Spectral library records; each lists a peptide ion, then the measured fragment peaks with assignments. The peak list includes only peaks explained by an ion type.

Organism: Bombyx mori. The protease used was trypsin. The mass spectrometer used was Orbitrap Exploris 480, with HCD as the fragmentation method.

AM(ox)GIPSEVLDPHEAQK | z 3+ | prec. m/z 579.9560
MZ = 155.082, ab = 17, label = b2-CH4SO
MZ = 212.105, ab = 11, label = b3-CH4SO
MZ = 219.081, ab = 47, label = b2
MZ = 276.102, ab = 62, label = b3
MZ = 296.125, ab = 25, label = int PSE-H2O
MZ = 314.135, ab = 35, label = int PSE
MZ = 346.211, ab = 9, label = y3
MZ = 355.188, ab = 23, label = y6++
MZ = 361.192, ab = 39, label = a4
MZ = 389.190, ab = 13, label = b4
MZ = 413.204, ab = 28, label = int PSEV
MZ = 475.254, ab = 15, label = y4
MZ = 612.319, ab = 12, label = y5
MZ = 675.348, ab = 44, label = y12++
MZ = 692.334, ab = 9, label = y6-NH3
MZ = 709.365, ab = 100, label = y6
MZ = 824.393, ab = 25, label = y7
MZ = 937.479, ab = 23, label = y8
MZ = 1036.537, ab = 13, label = y9
MZ = 1165.588, ab = 12, label = y10
MZ = 1252.623, ab = 18, label = y11
ID confidence: 95%